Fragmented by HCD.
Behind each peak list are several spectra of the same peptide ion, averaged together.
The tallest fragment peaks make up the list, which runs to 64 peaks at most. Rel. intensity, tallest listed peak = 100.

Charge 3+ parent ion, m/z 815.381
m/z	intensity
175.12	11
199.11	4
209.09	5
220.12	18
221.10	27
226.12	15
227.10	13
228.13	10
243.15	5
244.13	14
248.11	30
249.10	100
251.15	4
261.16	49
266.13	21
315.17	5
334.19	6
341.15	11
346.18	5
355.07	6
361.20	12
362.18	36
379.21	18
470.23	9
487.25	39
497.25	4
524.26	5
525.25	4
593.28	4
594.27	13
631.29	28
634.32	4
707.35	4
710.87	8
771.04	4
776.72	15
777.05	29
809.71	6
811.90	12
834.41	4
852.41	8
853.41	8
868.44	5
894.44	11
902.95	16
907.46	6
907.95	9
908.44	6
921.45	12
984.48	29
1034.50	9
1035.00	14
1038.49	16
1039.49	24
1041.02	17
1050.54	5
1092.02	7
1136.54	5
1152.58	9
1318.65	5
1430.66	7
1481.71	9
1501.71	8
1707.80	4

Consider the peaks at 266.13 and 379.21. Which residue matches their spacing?
The gap equals 113.08 and corresponds to leucine or isoleucine (L/I), which has a residue mass of 113.08.

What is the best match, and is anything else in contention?
QHLYS(ph)ISDEQLRPYFPENK (very high)

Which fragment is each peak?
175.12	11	?
199.11	4	internal-PE-28
209.09	5	internal-PE-18
220.12	18	?
221.10	27	?
226.12	15	?
227.10	13	internal-PE
228.13	10	?
243.15	5	y2-18
244.13	14	y4^2
248.11	30	b2-18
249.10	100	b2-17
251.15	4	internal-HL
261.16	49	y2
266.13	21	b2
315.17	5	?
334.19	6	?
341.15	11	internal-PEN
346.18	5	?
355.07	6	?
361.20	12	b3-18
362.18	36	b3-17
379.21	18	b3
470.23	9	y4-17
487.25	39	y4
497.25	4	?
524.26	5	b4-18
525.25	4	b4-17
593.28	4	?
594.27	13	?
631.29	28	?
634.32	4	y5
707.35	4	?
710.87	8	y11^2
771.04	4	?
776.72	15	?
777.05	29	?
809.71	6	parent-17^3
811.90	12	y13^2
834.41	4	?
852.41	8	?
853.41	8	?
868.44	5	y14^2
894.44	11	y7
902.95	16	y15-98^2
907.46	6	?
907.95	9	?
908.44	6	?
921.45	12	?
984.48	29	y16-98^2
1034.50	9	?
1035.00	14	?
1038.49	16	?
1039.49	24	?
1041.02	17	y17-98^2
1050.54	5	y8
1092.02	7	?
1136.54	5	?
1152.58	9	?
1318.65	5	?
1430.66	7	?
1481.71	9	?
1501.71	8	?
1707.80	4	?

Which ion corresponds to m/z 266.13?
The ion b2 accounts for m/z 266.13: the first 2 residues (QH), charge 1+.

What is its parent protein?
Oligopeptidase A (prlC, P27298), residues 343 to 361.

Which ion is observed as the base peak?
The identity of the m/z 249.10 peak is b2-17: the first 2 residues (QH), charge 1+ after loss of ammonia.

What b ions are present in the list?
b2 and b3.